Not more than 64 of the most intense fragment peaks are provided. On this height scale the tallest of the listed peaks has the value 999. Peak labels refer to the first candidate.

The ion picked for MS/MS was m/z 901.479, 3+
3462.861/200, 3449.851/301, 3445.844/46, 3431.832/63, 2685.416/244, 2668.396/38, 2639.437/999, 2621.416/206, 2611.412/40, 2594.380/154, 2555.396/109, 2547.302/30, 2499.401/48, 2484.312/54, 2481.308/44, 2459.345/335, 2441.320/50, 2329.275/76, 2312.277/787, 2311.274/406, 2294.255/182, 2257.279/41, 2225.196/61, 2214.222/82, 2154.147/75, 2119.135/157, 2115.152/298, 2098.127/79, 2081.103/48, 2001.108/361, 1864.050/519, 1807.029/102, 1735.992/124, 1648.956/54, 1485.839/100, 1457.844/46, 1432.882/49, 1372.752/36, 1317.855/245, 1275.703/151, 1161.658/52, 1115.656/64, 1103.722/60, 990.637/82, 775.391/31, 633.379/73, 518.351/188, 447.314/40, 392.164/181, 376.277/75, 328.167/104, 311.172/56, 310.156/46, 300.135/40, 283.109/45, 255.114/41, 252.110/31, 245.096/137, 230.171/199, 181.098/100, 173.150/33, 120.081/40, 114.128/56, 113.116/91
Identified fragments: 376.277 [y1]; 447.314 [y2]; 518.351 [y3]; 633.379 [y4]; 990.637 [y5]; 1103.722 [y6]; 1317.855 [y8]; 1432.882 [y9]; 1648.956 [y11]; 1735.992 [y12]; 1807.029 [y13]; 1864.050 [y14]; 2001.108 [y15]; 2115.152 [y16]; 2214.222 [y17]; 2311.274 [y18]; 2555.396 [y20]; 245.096 [b2]; 392.164 [b3]; 2098.127 [y16-NH3]; 2294.255 [y18-NH3]; 2441.320 [y19-NH3]; 181.098 [b2-CH4SO]; 328.167 [b3-CH4SO]; 775.391 [b7-CH4SO]; 311.172 [int PVN]; 120.081 [Imm-F]; 230.171 [intact tag]; 2312.277 [y18 13C]
Top candidate: M[Oxidation]PFPVNHGASSEDTLLK[TMT6plex]DAAK[TMT6plex], secure
Calculated monoisotopic mass: 2701.4151 Da | Explained intensity: 54% | Bond coverage: 18 of 20 | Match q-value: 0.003 | Observed mass: 2701.415 Da | Order not fixed by the main ion series: S11-E12, T14-L15

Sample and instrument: Taxonomy: Homo sapiens. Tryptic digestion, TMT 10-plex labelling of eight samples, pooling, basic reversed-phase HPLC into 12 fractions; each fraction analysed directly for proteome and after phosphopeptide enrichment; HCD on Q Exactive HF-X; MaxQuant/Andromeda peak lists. Recorded for this sample: strain: iPSC line with NKX2-1 GFP and SFTPC tdTomato reporters; material: iPSC-derived alveolar epithelial type 2 cells; genotype: doxycycline-inducible KRAS G12D in AAVS1; extract: whole proteome; tmt mix: doxycycline vs vehicle. Proteolysis was carried out with trypsin. Which instrument? Q Exactive HF-X. Note that fragments of known charge are reported as if singly charged.